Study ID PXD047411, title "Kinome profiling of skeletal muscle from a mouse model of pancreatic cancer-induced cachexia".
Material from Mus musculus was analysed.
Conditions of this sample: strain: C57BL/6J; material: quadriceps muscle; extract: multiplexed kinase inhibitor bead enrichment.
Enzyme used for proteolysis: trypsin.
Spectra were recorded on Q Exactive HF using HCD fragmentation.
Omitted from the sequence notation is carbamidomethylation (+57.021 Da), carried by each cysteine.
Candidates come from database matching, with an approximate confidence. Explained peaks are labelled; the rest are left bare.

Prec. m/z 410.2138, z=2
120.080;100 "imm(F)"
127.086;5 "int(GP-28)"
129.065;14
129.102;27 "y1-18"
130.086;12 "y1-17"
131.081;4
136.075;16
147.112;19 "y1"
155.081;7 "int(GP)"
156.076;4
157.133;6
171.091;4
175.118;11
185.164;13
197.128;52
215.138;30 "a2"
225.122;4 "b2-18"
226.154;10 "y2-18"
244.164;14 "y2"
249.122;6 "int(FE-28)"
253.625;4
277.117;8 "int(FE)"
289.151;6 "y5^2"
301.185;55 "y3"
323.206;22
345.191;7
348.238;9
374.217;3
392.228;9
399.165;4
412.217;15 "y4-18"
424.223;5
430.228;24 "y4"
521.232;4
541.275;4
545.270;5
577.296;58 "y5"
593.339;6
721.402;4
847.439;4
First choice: EIFEGPK
Estimated probability: 99%
Could also be: none found
Cleavages seen: 5 of 6 | Source protein: Myomesin-1 (Myom1, Q62234) | Organism: Mus musculus | Measured neutral mass: 818.413 Da